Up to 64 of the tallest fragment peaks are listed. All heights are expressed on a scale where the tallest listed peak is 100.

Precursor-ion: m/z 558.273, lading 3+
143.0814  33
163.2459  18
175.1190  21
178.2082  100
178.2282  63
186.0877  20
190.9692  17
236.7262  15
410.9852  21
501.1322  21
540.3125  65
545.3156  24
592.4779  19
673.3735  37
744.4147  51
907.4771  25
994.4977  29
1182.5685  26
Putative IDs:
#1 AAGQYSTSYAQQK(gg)R (0.99)
Calculated mass: 1671.7965 Da | Intensity explained: 40% | Bond coverage: 7 of 13 | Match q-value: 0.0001 | Stretches of unproven order: G3-T7, Q12-K13
Ion assignments: 744.41 = y5+; 673.37 = y4+; 143.08 = b2+; 994.50 = y7+; 907.48 = y6+; 545.32 = y3+; 175.12 = y1+; 186.09 = int(GQ)

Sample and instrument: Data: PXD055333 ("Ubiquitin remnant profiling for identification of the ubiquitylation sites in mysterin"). The sample comes from Homo sapiens. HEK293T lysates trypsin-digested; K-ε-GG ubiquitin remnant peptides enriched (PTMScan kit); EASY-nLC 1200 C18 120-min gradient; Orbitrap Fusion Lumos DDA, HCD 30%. Peptides were generated by digestion with trypsin. These are HCD spectra acquired on Orbitrap Fusion Lumos.